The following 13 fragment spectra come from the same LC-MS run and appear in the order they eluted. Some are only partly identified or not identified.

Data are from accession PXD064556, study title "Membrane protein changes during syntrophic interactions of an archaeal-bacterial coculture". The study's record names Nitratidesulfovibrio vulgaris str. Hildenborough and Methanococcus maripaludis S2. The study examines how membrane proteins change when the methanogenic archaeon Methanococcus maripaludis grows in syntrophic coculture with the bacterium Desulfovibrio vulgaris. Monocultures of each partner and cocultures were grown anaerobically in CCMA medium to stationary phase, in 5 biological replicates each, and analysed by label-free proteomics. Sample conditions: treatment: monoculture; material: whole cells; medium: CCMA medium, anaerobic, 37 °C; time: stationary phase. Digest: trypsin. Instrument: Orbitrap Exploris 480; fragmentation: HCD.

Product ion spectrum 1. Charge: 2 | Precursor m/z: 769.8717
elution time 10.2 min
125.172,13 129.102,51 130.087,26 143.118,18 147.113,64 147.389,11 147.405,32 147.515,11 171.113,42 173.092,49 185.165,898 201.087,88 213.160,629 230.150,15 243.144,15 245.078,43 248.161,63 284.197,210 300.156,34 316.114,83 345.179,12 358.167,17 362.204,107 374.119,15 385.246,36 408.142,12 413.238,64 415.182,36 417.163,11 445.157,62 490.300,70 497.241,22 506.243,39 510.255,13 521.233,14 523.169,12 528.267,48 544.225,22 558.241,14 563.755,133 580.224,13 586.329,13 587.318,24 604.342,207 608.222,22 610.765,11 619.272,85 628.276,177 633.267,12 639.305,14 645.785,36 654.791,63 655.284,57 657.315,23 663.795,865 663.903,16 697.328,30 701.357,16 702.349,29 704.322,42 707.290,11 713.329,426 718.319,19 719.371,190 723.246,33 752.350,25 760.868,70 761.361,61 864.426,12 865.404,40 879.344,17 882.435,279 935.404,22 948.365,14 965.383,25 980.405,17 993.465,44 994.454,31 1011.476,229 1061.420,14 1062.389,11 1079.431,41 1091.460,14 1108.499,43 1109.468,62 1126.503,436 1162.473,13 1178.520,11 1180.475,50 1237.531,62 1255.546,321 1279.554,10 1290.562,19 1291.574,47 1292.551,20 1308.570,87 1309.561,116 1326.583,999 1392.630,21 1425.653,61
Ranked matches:
  IVAEDEYDNKNTK - 99%
Fragment annotation:
129.102	y1-H2O
130.087	y1-NH3
143.118	internal VA-CO
147.113	y1
171.113	internal VA
173.092	internal AE-CO
185.165	a2
201.087	internal AE
213.160	b2
230.150	y2-H2O
243.144	internal NK
245.078	internal ED
248.161	y2
284.197	b3
300.156	internal VAE
316.114	internal AED
345.179	y3-NH3
362.204	y3
374.119	internal EDE
385.246	a4
408.142	internal DEY
413.238	b4
415.182	internal VAED
445.157	internal AEDE
490.300	y4
497.241	y8-H2O^2
506.243	y8^2
510.255	b5-H2O
521.233	internal YDNK
523.169	internal DEYD
528.267	b5
563.755	y9^2
586.329	y5-H2O
587.318	y5-NH3
604.342	y5
619.272	y10-H2O^2
628.276	y10^2
639.305	b6-H2O
654.791	y11-H2O^2
655.284	y11-NH3^2
657.315	b6
663.795	y11^2
701.357	y6-H2O
702.349	y6-NH3
704.322	y12-H2O^2
713.329	y12^2
719.371	y6
760.868	p-H2O^2
761.361	p-NH3^2
864.426	y7-H2O
865.404	y7-NH3
882.435	y7
935.404	b8
993.465	y8-H2O
994.454	y8-NH3
1011.476	y8
1108.499	y9-H2O
1109.468	y9-NH3
1126.503	y9
1237.531	y10-H2O
1255.546	y10
1291.574	b11
1308.570	y11-H2O
1309.561	y11-NH3
1326.583	y11
1392.630	b12
1425.653	y12

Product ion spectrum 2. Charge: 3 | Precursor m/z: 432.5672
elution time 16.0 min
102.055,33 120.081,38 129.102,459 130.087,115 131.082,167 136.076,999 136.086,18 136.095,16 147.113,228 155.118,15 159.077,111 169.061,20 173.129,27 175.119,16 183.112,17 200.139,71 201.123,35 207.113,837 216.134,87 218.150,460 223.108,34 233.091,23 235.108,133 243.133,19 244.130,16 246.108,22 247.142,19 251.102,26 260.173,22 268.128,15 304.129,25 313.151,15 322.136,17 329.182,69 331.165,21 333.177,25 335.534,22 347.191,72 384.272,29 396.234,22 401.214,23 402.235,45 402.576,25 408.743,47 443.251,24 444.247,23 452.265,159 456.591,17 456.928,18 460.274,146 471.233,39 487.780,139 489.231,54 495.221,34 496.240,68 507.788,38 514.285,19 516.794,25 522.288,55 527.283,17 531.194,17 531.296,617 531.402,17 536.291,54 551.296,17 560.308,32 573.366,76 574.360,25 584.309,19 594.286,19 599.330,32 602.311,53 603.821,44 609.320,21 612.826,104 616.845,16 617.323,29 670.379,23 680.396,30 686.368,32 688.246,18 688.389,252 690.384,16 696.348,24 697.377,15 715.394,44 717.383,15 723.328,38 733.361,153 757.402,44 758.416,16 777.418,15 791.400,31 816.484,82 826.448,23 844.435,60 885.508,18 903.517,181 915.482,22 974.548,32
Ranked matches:
  AYSASKDILEAK - 99%
Fragment annotation:
102.055	immonium E
129.102	y1-H2O
130.087	y1-NH3
131.082	internal SA-CO
136.076	immonium Y
147.113	y1
159.077	internal SA
200.139	y2-H2O
201.123	y2-NH3
207.113	a2
216.134	internal SK
218.150	y2
223.108	internal YS-CO
233.091	internal YS-H2O
235.108	b2
243.133	internal LE
244.130	internal KD
246.108	internal SAS
251.102	internal YS
304.129	b3-H2O
313.151	internal SKD-H2O
322.136	b3
329.182	y3-H2O
331.165	internal SKD
347.191	y3
408.743	y7^2
443.251	y4-NH3
444.247	internal SKDI
452.265	y8^2
460.274	y4
487.780	y9^2
522.288	y10-H2O^2
531.296	y10^2
573.366	y5
603.821	y11-H2O^2
612.826	y11^2
670.379	y6-H2O
688.389	y6
723.328	b7
816.484	y7
885.508	y8-H2O
903.517	y8
974.548	y9

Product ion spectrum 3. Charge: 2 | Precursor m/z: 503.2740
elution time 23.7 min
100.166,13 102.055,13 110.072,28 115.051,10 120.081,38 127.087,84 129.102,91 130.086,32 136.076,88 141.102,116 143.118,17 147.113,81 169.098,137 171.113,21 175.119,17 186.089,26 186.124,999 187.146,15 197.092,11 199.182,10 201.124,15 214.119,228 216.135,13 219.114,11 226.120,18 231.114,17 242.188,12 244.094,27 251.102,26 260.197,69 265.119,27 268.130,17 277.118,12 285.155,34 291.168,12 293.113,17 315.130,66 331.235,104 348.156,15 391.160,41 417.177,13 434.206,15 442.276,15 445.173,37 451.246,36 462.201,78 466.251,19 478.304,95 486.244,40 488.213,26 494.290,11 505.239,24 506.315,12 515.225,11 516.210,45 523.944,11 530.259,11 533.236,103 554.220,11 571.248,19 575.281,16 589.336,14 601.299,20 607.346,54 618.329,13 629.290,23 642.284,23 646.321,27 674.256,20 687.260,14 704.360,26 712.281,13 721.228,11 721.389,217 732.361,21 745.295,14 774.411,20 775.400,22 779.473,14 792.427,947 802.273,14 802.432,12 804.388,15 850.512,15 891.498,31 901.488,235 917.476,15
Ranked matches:
  NVANEFALK - 99%
Fragment annotation:
102.055	immonium E
120.081	immonium F
129.102	y1-H2O
130.086	y1-NH3
143.118	internal VA-CO
147.113	y1
171.113	internal VA
186.089	internal AN
186.124	a2
197.092	b2-NH3
214.119	b2
219.114	internal FA
242.188	y2-H2O
244.094	internal NE
260.197	y2
268.130	b3-NH3
277.118	internal EF
285.155	b3
315.130	internal ANE
331.235	y3
348.156	internal EFA
391.160	internal NEF
462.201	internal ANEF
478.304	y4
589.336	y5-H2O
607.346	y5
704.360	y6-NH3
721.389	y6
774.411	y7-H2O
775.400	y7-NH3
792.427	y7
891.498	y8

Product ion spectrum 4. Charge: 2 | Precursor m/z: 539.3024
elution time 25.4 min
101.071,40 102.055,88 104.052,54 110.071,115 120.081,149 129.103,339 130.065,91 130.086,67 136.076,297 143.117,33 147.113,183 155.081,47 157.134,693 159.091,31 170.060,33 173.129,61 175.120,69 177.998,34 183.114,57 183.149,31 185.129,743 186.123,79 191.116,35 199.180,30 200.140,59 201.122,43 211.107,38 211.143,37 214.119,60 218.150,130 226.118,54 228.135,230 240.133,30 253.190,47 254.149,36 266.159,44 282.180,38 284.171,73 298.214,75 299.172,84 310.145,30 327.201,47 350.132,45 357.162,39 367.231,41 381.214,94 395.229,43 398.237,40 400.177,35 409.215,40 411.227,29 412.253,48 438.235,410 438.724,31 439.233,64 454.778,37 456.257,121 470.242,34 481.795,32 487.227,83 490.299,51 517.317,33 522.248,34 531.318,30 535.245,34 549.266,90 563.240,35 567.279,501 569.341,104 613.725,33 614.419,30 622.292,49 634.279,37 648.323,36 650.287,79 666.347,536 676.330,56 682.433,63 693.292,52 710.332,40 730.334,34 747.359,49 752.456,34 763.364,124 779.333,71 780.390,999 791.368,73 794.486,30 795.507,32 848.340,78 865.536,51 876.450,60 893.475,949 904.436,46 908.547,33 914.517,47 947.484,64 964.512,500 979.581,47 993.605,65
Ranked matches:
  LALNVEGYAK - 99%
Fragment annotation:
102.055	immonium E
129.103	y1-H2O
130.086	y1-NH3
136.076	immonium Y
147.113	y1
157.134	a2
185.129	b2
186.123	internal NV-CO
200.140	y2-H2O
201.122	y2-NH3
214.119	internal NV
218.150	y2
228.135	internal LN
298.214	b3
299.172	internal ALN
327.201	internal LNV
381.214	y3
395.229	b4-NH3
398.237	internal ALNV
412.253	b4
438.235	y4
438.724	y8-NH3^2
549.266	y5-H2O
567.279	y5
666.347	y6
763.364	y7-NH3
780.390	y7
876.450	y8-NH3
893.475	y8
947.484	y9-NH3
964.512	y9

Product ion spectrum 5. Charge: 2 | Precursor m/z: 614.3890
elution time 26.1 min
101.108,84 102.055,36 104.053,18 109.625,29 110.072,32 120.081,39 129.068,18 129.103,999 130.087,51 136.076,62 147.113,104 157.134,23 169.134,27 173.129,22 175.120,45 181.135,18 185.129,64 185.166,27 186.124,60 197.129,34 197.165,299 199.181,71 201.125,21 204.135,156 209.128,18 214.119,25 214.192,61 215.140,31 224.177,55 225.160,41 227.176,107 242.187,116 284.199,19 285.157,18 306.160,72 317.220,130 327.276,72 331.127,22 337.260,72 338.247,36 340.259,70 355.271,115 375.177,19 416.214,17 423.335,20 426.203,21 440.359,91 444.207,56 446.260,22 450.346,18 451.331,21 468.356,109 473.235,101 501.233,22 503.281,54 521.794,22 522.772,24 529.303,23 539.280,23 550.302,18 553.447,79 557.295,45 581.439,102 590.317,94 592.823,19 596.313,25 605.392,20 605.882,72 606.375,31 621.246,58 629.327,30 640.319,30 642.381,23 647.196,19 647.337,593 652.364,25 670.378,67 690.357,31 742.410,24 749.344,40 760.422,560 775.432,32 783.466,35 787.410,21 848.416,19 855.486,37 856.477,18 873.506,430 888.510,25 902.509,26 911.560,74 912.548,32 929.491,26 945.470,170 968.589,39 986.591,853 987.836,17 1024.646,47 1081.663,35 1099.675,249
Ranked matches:
  KILLLGSGELGK - 50%
  KILLLGSGEIGK - 50%
Mass alone cannot separate the I and L versions.
Fragment annotation (top candidate):
101.108	a1
102.055	immonium E
129.103	y1-H2O
130.087	y1-NH3
147.113	y1
186.124	y2-H2O
199.181	internal IL-CO
204.135	y2
214.192	a2
224.177	b2-H2O
225.160	b2-NH3
227.176	internal IL
242.187	b2
284.199	internal LLG
317.220	y3
327.276	a3
331.127	internal GSGE
337.260	b3-H2O
338.247	b3-NH3
340.259	internal ILL
355.271	b3
440.359	a4
446.260	y4
450.346	b4-H2O
451.331	b4-NH3
468.356	b4
503.281	y5
553.447	a5
581.439	b5
590.317	y6
605.882	p-NH3^2
629.327	y7-H2O
647.337	y7
742.410	y8-H2O
760.422	y8
856.477	y9-NH3
873.506	y9
911.560	b9
986.591	y10
1024.646	b10
1081.663	b11
1099.675	y11

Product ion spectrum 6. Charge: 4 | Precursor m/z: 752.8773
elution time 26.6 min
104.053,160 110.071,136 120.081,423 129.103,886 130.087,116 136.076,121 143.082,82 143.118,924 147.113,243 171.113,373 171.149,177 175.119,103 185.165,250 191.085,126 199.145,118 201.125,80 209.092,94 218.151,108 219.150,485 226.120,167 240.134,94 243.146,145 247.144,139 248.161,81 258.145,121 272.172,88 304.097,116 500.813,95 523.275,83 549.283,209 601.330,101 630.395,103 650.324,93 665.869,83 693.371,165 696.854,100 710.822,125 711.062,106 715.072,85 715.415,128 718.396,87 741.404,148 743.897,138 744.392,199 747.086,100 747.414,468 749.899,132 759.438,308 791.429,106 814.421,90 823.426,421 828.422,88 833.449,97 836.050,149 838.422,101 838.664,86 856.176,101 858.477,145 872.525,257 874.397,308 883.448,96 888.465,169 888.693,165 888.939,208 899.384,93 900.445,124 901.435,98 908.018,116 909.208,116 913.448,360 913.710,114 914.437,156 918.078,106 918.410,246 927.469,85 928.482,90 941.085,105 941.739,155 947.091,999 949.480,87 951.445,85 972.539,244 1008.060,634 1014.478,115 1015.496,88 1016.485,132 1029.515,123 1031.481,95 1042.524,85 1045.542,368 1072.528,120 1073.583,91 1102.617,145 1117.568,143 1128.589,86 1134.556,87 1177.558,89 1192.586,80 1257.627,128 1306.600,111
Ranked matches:
  VFDTTLRDGEQTPGVSLM[+15.9949]PDQKMDIAK - 90%
Fragment annotation:
104.053	immonium M
120.081	immonium F
129.103	y1-H2O
130.087	y1-NH3
147.113	y1
201.125	y2-NH3
218.151	y2
219.150	a2
247.144	b2
523.275	y9^2
549.283	y15^3
696.854	y12^2
791.429	y15-CH4SO^2
814.421	y15-H2O^2
823.426	y15^2
833.449	b7
900.445	b17-NH3^2
1045.542	y9
1134.556	b10
1192.586	y10
Probable second peptide in the scan: NKAEVKEELSEKIETLQLR/3 at m/z 753.09, with y1 175.119, b2 243.146, y5 630.395, y6 759.438, y7 872.525, b8 928.482

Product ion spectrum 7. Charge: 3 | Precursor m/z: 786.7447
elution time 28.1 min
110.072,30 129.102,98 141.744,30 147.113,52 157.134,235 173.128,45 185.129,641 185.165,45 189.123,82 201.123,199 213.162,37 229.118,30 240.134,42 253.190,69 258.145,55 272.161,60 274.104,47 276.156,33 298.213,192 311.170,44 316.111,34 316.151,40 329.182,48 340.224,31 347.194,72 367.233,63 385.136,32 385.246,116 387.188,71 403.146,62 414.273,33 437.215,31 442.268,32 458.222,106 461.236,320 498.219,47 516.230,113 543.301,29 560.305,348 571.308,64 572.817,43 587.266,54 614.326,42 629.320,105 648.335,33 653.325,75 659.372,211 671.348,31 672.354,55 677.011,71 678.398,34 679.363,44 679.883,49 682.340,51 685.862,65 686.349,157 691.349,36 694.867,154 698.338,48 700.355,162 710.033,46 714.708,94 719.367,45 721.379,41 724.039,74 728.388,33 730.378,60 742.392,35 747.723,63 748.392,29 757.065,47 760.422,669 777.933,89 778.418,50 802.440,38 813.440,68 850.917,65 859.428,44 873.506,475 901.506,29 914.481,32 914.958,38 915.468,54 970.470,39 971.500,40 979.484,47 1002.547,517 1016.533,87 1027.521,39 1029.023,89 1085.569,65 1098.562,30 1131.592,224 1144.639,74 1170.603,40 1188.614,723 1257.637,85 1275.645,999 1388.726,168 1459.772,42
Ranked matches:
  DIAHKLYGEAKSEEEKEVIVA - 85%
Fragment annotation:
110.072	immonium H
189.123	y2
201.123	a2
229.118	b2
272.161	a3
437.215	b4
648.335	b12-H2O^2
678.398	b6
850.917	b15^2
914.958	b16^2
915.468	b16^2+i
970.470	b17-H2O^2
979.484	b17^2
1027.521	b9
1029.023	b18^2
1085.569	b19^2
1098.562	b10
Probable second peptide in the scan: LALSGEEITVVNAEK/2 at m/z 786.93, with y1 147.113, b2 185.129, y2 276.156, b3 298.213, y3 347.194, b4 385.246, b5 442.268, y4 461.236, y5 560.305, b6 571.308, y6 659.372, b7 700.355, y7 760.422, b8 813.440, y8 873.506, b9 914.481, y9 1002.547, y10 1131.592, y11 1188.614, y12 1275.645, y13 1388.726, y14 1459.772

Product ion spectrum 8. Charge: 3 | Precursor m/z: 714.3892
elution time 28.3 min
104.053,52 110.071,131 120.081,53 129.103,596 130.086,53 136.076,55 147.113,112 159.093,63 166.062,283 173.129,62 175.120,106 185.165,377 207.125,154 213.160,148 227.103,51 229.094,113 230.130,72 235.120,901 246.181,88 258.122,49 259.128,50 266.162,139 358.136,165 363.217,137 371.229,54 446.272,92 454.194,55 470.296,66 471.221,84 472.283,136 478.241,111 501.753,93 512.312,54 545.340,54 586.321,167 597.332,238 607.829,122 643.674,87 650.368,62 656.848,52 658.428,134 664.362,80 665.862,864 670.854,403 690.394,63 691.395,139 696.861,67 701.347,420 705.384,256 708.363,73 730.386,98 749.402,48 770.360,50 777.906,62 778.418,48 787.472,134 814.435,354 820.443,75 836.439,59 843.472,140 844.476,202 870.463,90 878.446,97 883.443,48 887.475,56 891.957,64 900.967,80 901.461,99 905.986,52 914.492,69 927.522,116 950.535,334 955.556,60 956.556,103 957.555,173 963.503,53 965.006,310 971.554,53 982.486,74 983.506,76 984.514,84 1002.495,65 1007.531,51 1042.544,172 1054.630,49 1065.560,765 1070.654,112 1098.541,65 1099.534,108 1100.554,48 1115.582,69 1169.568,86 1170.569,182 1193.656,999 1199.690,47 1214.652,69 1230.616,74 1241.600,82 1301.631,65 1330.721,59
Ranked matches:
  IVKELKEAGMDLIDNPEVK - 99%
Fragment annotation:
104.053	immonium M
129.103	y1-H2O
130.086	y1-NH3
147.113	y1
185.165	a2
213.160	b2
246.181	y2
371.229	internal KEL
470.296	b4
472.283	y4
586.321	y5
607.829	b11^2
643.674	y17^3
664.362	b12^2
701.347	y6
778.418	b14^2
814.435	y7
836.439	y15^2
891.957	y16-H2O^2
900.967	y16^2
927.522	y8
965.006	y17^2
1042.544	y9
1214.652	b11
1230.616	y11
1301.631	y12
Probable second peptide in the scan: NNELILNDNVIR/2 at m/z 713.89, with y1 175.120, b2 229.094, b3 358.136, b4 471.221, y6 730.386, y7 843.472, y8 956.556

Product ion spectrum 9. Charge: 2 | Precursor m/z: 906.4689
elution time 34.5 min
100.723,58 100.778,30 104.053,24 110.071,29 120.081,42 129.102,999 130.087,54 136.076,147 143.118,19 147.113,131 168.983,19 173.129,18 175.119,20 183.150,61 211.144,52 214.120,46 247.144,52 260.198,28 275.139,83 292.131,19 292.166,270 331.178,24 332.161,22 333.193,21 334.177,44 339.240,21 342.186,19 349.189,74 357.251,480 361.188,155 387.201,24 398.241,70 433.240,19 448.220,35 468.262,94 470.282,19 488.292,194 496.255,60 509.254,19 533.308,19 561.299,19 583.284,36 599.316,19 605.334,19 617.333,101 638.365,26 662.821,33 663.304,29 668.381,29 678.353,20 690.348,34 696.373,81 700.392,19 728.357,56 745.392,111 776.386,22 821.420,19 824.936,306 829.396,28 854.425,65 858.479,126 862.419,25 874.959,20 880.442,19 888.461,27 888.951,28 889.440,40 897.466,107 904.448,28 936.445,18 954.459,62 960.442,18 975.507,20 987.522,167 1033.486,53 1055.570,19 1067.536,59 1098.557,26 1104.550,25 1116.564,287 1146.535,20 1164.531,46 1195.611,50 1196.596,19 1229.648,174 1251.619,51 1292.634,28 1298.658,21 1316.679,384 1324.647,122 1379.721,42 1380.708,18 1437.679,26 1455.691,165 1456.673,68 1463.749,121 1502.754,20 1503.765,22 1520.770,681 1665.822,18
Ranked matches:
  YKGFSLEELQEMPIK - 99%
Fragment annotation:
104.053	immonium M
120.081	immonium F
129.102	y1-H2O
130.087	y1-NH3
136.076	immonium Y
147.113	y1
183.150	internal PI-CO
211.144	internal PI
260.198	y2
275.139	b2-NH3
292.131	internal GFS
292.166	b2
331.178	b3-H2O
332.161	b3-NH3
333.193	internal KGF
339.240	y3-H2O
342.186	internal MPI
349.189	b3
357.251	y3
468.262	a4
470.282	y4-H2O
488.292	y4
496.255	b4
583.284	b5
617.333	y5
662.821	b11^2
668.381	a6
696.373	b6
745.392	y6
824.936	y14^2
858.479	y7
897.466	p-H2O^2
936.445	b8-H2O
954.459	b8
987.522	y8
1067.536	b9
1098.557	y9-H2O
1116.564	y9
1195.611	b10
1229.648	y10
1298.658	y11-H2O
1316.679	y11
1324.647	b11
1437.679	b12-H2O
1455.691	b12
1463.749	y12
1502.754	y13-H2O
1503.765	y13-H2O+i
1520.770	y13
1665.822	b14

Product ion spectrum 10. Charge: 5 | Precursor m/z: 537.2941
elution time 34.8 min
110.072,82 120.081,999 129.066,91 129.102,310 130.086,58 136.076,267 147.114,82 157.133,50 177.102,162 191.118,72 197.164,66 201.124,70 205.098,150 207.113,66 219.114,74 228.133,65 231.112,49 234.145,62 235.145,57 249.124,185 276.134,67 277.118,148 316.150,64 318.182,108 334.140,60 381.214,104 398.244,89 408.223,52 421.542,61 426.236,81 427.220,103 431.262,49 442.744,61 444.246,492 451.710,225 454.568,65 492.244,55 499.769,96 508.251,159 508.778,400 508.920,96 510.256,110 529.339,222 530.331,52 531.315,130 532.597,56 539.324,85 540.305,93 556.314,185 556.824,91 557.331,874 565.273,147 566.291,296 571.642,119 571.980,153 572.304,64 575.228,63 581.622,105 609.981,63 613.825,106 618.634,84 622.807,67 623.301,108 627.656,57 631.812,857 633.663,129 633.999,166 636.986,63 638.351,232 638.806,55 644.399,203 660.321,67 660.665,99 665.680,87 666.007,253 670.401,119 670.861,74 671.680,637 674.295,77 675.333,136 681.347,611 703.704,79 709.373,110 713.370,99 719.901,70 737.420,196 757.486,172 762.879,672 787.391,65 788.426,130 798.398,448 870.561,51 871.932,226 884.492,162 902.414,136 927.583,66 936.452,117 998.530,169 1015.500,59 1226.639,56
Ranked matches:
  KISDILNADHHVIDINFVKEFSK - 99%
Fragment annotation:
110.072	immonium H
120.081	immonium F
129.102	y1-H2O
130.086	y1-NH3
147.114	y1
234.145	y2
316.150	internal ISD
381.214	y3
426.236	b4-H2O
427.220	b4-NH3
442.744	y7^2
444.246	b4
492.244	y4-H2O
499.769	y8^2
510.256	y4
539.324	b5-H2O
540.305	b5-NH3
556.314	y9^2
557.331	b5
571.642	y14^3
571.980	y14^3+i
609.981	y15^3
613.825	y10^2
633.663	y16^3
633.999	y16^3+i
638.351	y5
671.680	y17^3
709.373	y18^3
719.901	y12^2
737.420	y6
788.426	y13^2
884.492	y7
998.530	y8
1226.639	y10

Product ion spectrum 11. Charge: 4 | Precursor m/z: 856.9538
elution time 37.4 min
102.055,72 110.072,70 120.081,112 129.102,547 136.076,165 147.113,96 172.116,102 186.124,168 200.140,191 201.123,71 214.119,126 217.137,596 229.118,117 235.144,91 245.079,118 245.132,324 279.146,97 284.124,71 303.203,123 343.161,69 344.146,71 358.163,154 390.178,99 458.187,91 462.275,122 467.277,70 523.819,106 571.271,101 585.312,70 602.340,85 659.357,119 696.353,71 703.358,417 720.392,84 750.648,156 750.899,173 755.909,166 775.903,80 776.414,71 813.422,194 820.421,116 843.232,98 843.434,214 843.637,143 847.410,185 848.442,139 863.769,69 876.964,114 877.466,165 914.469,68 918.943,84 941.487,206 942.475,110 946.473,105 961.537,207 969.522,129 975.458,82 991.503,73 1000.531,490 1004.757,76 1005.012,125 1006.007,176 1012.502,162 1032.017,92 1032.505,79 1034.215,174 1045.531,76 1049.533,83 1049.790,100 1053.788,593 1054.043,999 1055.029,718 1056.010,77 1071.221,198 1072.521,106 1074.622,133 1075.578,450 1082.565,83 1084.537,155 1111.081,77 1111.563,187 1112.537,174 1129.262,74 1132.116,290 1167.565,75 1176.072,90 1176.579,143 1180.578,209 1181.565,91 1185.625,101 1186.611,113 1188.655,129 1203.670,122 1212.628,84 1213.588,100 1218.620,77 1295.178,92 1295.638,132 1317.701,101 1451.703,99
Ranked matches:
  GKYIKEELLENPEELNEALKDNFEYIGVK - 90%
Fragment annotation:
102.055	immonium E
120.081	immonium F
129.102	y1-H2O
136.076	immonium Y
147.113	y1
186.124	b2
303.203	y3
462.275	b4
602.340	b10^2
659.357	b11^2
703.358	y18^3
820.421	y14^2
848.442	b7
876.964	y15^2
877.466	y15^2+i
941.487	y16^2
961.537	b8
1006.007	y17^2
1045.531	y18-H2O^2
1074.622	b9
1084.537	y9
1111.563	y19^2
1167.565	y20-NH3^2
1176.072	y20^2
1176.579	y20^2+i
1203.670	b10
1212.628	y10
1317.701	b11

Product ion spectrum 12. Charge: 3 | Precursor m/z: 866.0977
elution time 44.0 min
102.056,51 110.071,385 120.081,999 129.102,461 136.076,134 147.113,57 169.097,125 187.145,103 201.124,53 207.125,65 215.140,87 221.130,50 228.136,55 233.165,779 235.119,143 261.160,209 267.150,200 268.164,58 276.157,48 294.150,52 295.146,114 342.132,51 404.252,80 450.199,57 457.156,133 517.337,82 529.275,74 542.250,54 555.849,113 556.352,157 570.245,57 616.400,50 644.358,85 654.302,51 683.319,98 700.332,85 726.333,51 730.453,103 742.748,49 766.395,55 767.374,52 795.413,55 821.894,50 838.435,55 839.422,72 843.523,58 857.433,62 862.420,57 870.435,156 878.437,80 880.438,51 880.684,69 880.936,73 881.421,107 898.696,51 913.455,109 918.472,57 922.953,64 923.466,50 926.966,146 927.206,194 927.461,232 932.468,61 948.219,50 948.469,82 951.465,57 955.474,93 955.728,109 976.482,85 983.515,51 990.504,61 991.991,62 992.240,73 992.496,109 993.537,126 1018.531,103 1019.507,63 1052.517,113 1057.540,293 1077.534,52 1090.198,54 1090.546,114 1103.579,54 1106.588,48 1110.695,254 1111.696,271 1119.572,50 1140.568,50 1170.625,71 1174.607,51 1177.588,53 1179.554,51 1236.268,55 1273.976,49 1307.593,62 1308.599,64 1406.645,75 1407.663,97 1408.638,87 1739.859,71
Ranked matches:
  FFTGAGYIPEDDILPFIYKDM[+15.9949]K - 90%
Fragment annotation:
102.056	immonium E
120.081	immonium F
129.102	y1-H2O
136.076	immonium Y
147.113	y1
267.150	a2
294.150	y2
295.146	b2
342.132	internal PED
457.156	internal PEDD
529.275	y8^2
570.245	internal PEDDI
700.332	y5
726.333	b7-H2O
795.413	y6-H2O
838.435	y14-CH4SO^2
870.435	y14^2
918.472	y15-NH3^2
926.966	y15^2
927.461	y15^2+i
993.537	y8-CH4SO
1057.540	y8
1170.625	y9
1408.638	b13-H2O
1739.859	y14

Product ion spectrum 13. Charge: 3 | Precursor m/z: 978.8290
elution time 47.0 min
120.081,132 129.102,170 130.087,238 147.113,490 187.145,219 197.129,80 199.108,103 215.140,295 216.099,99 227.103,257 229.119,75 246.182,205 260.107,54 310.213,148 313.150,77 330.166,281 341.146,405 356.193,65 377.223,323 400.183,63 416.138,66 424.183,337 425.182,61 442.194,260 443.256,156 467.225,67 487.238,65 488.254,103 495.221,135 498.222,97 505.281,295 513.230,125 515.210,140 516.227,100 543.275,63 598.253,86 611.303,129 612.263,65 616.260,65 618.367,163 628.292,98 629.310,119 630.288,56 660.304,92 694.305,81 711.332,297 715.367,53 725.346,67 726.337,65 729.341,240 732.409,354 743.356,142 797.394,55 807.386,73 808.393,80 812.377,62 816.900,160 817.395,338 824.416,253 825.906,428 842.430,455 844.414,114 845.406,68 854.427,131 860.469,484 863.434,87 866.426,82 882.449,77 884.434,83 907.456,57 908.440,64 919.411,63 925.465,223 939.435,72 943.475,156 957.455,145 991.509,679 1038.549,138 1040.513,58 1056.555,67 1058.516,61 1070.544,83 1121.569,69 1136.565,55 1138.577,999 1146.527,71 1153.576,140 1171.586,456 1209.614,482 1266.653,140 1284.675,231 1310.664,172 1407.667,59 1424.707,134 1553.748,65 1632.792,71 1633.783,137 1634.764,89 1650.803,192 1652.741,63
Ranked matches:
  ITIDGENVTLDLPENTAFMQNLQMVK - 99%
Fragment annotation:
120.081	immonium F
129.102	y1-H2O
130.087	y1-NH3
147.113	y1
187.145	a2
197.129	b2-H2O
199.108	internal PE-CO
215.140	b2
216.099	internal NT
227.103	internal PE
229.119	internal ID
246.182	y2
260.107	internal MQ
310.213	b3-H2O
330.166	internal TID
341.146	internal PEN
356.193	internal QNL
377.223	y3
400.183	internal GENV
442.194	internal PENT
443.256	b4
487.238	internal MQNL
488.254	y4-NH3
505.281	y4
513.230	internal PENTA
611.303	b6-H2O
618.367	y5
629.310	b6
660.304	internal PENTAF
715.367	a7
725.346	b7-H2O
726.337	b7-NH3
732.409	y6
743.356	b7
816.900	y14-H2O^2
817.395	y14-NH3^2
824.416	b8-H2O
825.906	y14^2
842.430	b8
860.469	y7
882.449	y15^2
907.456	y24^3
925.465	b9-H2O
943.475	b9
991.509	y8
1038.549	b10-H2O
1056.555	b10
1138.577	y9
1153.576	y20^2
1171.586	b11
1209.614	y10
1266.653	b12-H2O
1284.675	b12
1310.664	y11
1407.667	y12-NH3
1424.707	y12
1553.748	y13
1632.792	y14-H2O
1633.783	y14-NH3
1650.803	y14